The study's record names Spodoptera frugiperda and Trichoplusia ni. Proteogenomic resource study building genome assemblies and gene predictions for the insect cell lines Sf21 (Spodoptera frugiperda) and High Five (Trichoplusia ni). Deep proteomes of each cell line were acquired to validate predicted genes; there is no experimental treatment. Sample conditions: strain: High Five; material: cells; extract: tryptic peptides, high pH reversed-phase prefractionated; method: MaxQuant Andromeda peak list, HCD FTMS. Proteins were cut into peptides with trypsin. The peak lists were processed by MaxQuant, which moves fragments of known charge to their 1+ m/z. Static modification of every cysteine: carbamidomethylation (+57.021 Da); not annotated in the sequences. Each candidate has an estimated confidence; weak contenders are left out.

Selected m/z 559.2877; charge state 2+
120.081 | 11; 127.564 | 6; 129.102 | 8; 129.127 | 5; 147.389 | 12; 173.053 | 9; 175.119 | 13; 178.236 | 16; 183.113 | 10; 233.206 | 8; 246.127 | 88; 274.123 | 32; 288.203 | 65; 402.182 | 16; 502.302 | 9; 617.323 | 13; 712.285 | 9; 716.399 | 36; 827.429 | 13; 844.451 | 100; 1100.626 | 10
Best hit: CLQVDVDLR 99%
Monoisotopic mass: 1116.5597 Da; Mass error: +1.0 ppm; Backbone bonds with an ion: 6 of 8; Order not shown by the fragments: C1-L2, V6-D7
Annotated peaks: {"175.119": "y1", "246.127": "a2", "274.123": "b2", "288.203": "y2", "402.182": "b3", "502.302": "y4", "617.323": "y5", "716.399": "y6", "827.429": "y7-NH3", "844.451": "y7"}